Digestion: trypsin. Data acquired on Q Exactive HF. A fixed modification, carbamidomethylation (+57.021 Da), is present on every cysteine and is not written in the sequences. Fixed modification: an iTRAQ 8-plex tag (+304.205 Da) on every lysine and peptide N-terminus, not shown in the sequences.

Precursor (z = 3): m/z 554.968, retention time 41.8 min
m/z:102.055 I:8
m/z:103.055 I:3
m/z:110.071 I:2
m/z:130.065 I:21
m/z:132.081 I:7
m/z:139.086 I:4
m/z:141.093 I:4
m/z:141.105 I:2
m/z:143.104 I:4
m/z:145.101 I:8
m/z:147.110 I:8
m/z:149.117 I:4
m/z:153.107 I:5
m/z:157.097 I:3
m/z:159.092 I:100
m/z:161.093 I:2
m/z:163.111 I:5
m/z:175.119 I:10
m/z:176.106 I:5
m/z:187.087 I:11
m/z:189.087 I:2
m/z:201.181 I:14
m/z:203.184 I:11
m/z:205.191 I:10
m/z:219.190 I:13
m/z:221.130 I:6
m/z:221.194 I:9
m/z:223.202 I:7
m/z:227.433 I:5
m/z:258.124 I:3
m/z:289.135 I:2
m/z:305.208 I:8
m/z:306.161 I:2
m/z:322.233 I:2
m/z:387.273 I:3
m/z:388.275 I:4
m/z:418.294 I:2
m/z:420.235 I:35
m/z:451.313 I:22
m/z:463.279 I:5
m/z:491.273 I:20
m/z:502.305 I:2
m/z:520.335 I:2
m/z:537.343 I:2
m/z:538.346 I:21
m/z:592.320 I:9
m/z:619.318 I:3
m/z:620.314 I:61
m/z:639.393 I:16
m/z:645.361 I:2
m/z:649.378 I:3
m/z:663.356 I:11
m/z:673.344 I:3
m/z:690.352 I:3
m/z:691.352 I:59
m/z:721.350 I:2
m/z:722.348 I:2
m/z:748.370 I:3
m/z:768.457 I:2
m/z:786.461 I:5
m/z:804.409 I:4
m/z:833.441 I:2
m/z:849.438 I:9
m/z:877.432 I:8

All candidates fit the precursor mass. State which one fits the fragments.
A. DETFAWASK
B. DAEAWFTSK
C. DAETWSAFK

B, sequence DAEAWFTSK.

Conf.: 99%
Annotation: Imm-E at 102.055 | Imm-W at 159.092 | int(TS-28) at 161.093 | int(TS) at 189.087 | intact tag at 305.208 | b1 at 420.235 | y1 at 451.313 | a2 at 463.279 | b2 at 491.273 | y2-18 at 520.335 | y2 at 538.346 | a3 at 592.320 | b3 at 620.314 | y3 at 639.393 | a4 at 663.356 | b4-18 at 673.344 | b4 at 691.352 | y4-18 at 768.457 | y4 at 786.461 | a5 at 849.438 | b5 at 877.432